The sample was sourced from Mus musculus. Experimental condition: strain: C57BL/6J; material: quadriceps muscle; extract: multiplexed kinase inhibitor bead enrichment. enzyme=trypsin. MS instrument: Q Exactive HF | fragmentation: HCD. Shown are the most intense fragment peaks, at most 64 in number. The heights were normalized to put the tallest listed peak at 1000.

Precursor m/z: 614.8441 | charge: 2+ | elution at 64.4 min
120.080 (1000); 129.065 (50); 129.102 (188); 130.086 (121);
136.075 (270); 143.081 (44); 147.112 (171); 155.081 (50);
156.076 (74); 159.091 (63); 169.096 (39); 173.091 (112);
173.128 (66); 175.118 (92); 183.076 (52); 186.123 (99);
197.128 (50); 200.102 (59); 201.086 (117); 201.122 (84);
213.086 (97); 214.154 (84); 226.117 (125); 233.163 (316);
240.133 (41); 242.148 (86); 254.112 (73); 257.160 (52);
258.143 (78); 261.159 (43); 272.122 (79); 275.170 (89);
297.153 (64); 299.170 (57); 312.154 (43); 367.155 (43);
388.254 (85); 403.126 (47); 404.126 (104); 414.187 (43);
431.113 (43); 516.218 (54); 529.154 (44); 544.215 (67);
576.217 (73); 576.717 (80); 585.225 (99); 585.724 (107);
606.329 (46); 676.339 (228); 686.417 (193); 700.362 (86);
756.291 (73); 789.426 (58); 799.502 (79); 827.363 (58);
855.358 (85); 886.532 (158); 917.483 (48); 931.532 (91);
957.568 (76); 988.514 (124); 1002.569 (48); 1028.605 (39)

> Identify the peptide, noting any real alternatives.
EAAASLGQILQK (confident)

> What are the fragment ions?
y1 at 147.112; y2 at 275.170; y3 at 388.254; y6 at 686.417; y7 at 799.502; y8 at 886.532; y9 at 957.568; y10 at 1028.605; b2 at 201.086; b3 at 272.122; y1-H2O at 129.102; y1-NH3 at 130.086; y2-H2O at 257.160; y2-NH3 at 258.143; b2-H2O at 183.076; b3-H2O at 254.112; a2 at 173.091; p-NH3++ at 606.329; LGQ internal at 299.170

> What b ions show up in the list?
b2 and b3.

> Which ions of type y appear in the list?
y1, y2, y3, y6, y7, y8, y9 and y10.

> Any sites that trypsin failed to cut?
No site was missed.

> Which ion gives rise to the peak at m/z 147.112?
Ion y1 is the peak at m/z 147.112: the last residue (K), charge 1+.